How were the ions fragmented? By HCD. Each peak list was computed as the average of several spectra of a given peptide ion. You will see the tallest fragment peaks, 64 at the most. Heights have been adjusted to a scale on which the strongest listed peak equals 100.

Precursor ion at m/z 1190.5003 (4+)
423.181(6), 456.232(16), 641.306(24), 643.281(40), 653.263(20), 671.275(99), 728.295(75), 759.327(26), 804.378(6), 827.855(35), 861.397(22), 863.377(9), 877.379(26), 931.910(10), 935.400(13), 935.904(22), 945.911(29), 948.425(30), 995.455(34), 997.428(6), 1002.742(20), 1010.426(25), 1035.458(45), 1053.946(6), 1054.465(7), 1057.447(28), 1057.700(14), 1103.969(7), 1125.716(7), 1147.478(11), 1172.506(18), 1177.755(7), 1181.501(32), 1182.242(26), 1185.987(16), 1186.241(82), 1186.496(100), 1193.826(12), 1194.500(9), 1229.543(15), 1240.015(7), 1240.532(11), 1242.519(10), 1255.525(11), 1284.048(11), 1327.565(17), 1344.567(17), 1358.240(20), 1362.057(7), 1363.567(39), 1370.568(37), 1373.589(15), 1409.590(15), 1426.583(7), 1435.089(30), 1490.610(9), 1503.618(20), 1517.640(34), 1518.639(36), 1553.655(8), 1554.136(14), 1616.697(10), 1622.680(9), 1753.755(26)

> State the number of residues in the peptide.
49 residues in total.

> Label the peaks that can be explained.
mz,ion
456.232,y4
641.306,y6 +GQ
804.378,y7 +Y
861.397,y8 +G
948.425,y9 +S
1035.458,y10 +S
1172.506,y11 +H
1229.543,y12 +G
1373.589,y14 +GS
1517.640,y16 +GS
759.327,y16^2
827.855,y17^2 +H
935.400,y19^2 +SQ
1103.969,y22^2 +SSY
1147.478,y23^2 +S
1240.015,y25^2 +GQ
1370.568,y28^2 +SSS
1435.089,y29^2 +E
1503.618,y30^2 +H
1002.742,y30^3
1255.525,y38^3
1344.567,y41^3 +PGL
1363.567,y42^3 +G
671.275,b7
728.295,b8 +G
995.455,b11 +PGL
1181.501,b13 +GE
1616.697,b18
1753.755,b19 +H
877.379,b19^2
945.911,b20^2 +H
1010.426,b21^2 +E
1053.946,b22^2 +S
1362.057,y28-17^2
1426.583,y29-17^2
653.263,b7-18
643.281,a7
1185.987,prec-18^4
1186.241,prec-17^4
935.904,y19^2 M+1
1054.465,b22^2 M+1
1186.496,prec-17^4 M+1
1240.532,y25^2 M+1
1518.639,y16 M+1

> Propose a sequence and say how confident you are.
SSSSGQHGPGLGESSGFGHHESSSGQSSSYSQHGSGSGHSSGYGQHGSR [confident]